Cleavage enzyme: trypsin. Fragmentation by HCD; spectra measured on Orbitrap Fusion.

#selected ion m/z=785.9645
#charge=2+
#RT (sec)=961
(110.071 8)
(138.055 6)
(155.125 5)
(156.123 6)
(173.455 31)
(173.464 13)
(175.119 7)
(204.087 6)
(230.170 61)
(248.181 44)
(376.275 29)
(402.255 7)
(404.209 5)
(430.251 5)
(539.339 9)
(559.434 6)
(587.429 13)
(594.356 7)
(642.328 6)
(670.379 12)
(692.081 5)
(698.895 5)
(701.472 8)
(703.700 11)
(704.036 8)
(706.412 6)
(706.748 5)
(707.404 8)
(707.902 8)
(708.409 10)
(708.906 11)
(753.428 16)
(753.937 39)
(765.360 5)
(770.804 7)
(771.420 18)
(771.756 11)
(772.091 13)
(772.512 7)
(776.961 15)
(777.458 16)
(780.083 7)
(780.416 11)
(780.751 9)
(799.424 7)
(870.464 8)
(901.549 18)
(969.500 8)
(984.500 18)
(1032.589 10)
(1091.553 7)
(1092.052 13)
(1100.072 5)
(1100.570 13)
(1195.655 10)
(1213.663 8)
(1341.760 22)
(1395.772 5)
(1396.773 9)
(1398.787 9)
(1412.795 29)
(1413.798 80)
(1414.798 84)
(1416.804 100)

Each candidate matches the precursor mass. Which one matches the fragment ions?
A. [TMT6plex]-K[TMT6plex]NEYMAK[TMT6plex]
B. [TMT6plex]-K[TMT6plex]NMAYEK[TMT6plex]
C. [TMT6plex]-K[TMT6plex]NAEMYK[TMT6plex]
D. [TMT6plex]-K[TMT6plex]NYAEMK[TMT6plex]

C fits best. Matched b and y fragment ions: 6 for A, 6 for B, 12 for C and 7 for D.

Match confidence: 0.99
Peaks accounted for:
230.170  whole tag
376.275  y1+
539.339  y2+
559.434  a1+
587.429  b1+
670.379  y3+
701.472  b2+
772.512  b3+
776.961  parent-H2O++
777.458  parent-NH3++
799.424  y4+
870.464  y5+
901.549  b4+
984.500  y6+
1032.589  b5+
1195.655  b6+